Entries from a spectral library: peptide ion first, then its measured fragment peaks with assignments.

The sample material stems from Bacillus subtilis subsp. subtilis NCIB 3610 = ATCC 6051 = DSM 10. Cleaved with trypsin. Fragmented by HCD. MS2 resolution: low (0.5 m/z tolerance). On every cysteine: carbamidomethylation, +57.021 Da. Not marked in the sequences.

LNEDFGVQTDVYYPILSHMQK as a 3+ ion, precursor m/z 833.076
1. '953.42': 100 y8
2. '954.45': 74 y8 13C
3. '228.17': 52 b2
4. '477.52': 43 y8^2
5. '743.34': 41 y6
6. '630.19': 35 y5
7. '211.11': 29 b2-NH3
8. '543.16': 29 y4
9. '1116.50': 28 y9
10. '1117.54': 26
11. '244.17': 22
12. '359.13': 17
13. '955.70': 16
14. '631.20': 16 y5 13C
15. '320.15': 15
16. '406.20': 14 y3
17. '427.14': 14
18. '472.20': 14 b4
19. '679.33': 14
20. '548.25': 13
21. '744.40': 13 y6 13C
22. '345.14': 13
23. '327.11': 13
24. '357.21': 13 b3
25. '530.46': 12
26. '856.22': 12 y7
27. '455.06': 12 b4-NH3
28. '775.25': 11 b7
29. '444.10': 11
30. '340.20': 11 b3-NH3
31. '484.20': 11
32. '285.13': 10
33. '399.19': 10
34. '807.34': 10
35. '341.20': 9
36. '502.22': 9
37. '544.18': 9 y4 13C
38. '212.07': 9
39. '1119.40': 9 b10
40. '520.24': 9
Reliability: secure, 99%

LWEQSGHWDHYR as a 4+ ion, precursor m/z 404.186
1. '283.14': 100
2. '658.21': 92 y10^2
3. '529.46': 75 y8^2
4. '265.04': 74
5. '386.16': 73
6. '584.86': 69
7. '475.08': 68 y3
8. '338.22': 68 y2
9. '457.41': 64 y6^2
10. '776.25': 53 y5
11. '434.16': 52
12. '459.91': 51
13. '329.83': 51
14. '649.08': 49
15. '324.19': 46 y7^3
16. '515.40': 45
17. '427.33': 43
18. '320.86': 43
19. '590.19': 41 y4
20. '506.67': 40
21. '333.15': 37
22. '640.48': 36
23. '272.16': 35 a2
24. '216.09': 33
25. '286.21': 32
26. '571.25': 32
27. '495.34': 31
28. '233.21': 29
29. '805.24': 29
30. '489.57': 28
31. '564.26': 27
32. '240.13': 27
33. '575.89': 26
34. '293.13': 26
35. '387.19': 25
36. '215.06': 24 b3^2
37. '476.10': 24 y3 13C
38. '432.99': 24
39. '225.12': 24
40. '421.43': 24
Reliability: secure, 99%

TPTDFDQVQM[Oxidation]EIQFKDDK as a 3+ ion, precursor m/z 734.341
1. '334.14': 100
2. '716.26': 87
3. '621.11': 74
4. '262.08': 70 y2
5. '377.20': 57 y3
6. '419.13': 50
7. '576.10': 48
8. '603.16': 48
9. '405.12': 44
10. '449.10': 41
11. '763.28': 41 y12^2 or y6-NH3
12. '336.12': 38
13. '518.12': 38
14. '505.22': 37 y4
15. '780.26': 37 y6
16. '447.20': 36 y7^2
17. '704.42': 34
18. '391.12': 32
19. '490.13': 31
20. '506.24': 31
21. '805.30': 29 b7
22. '593.14': 28
23. '706.39': 28
24. '652.11': 27
25. '259.15': 27
26. '244.18': 27 y2-H2O or y4-H2O^2
27. '355.21': 27
28. '806.19': 26
29. '532.00': 26
30. '314.12': 25
31. '276.12': 25
32. '562.12': 25 b5
33. '217.12': 25
34. '550.15': 25
35. '401.21': 24
36. '893.34': 24 y7
37. '781.32': 24 y6 13C
38. '221.03': 24
39. '689.26': 23
40. '653.21': 22
Reliability: secure, 99%